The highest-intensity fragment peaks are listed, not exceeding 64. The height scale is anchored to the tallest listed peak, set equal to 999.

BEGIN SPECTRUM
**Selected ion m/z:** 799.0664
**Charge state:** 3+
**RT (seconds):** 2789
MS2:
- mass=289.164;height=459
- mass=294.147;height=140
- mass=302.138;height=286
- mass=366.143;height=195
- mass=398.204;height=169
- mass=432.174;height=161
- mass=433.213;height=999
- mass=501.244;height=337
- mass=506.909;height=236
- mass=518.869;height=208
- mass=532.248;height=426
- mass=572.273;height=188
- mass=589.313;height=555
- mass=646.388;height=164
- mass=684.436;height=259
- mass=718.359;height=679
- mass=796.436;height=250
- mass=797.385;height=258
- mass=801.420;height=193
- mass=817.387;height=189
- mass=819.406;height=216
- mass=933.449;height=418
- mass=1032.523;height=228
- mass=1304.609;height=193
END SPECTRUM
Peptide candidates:
1. IYSHYKQATVGDVNTERPGM[+15.9949]L: good, 85%
Modifications: oxidation on M20
Monoisotopic mass: 2394.1638 Da
Precursor error: +5.7 ppm
Share of listed intensity explained: 46%
Stretches of unproven order: I1-H4, Y5-D12, P18-L21
Explained peaks: y(4)+ 433.213; y(6)+ 718.359; y(5)+ 589.313; y(8)+ 933.449; b(4)+ 501.244; y(9)+ 1032.523; y(7)+ 819.406

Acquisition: Organism: Camelus dromedarius. The samples were not digested with a protease. MS/MS acquired on impact HD.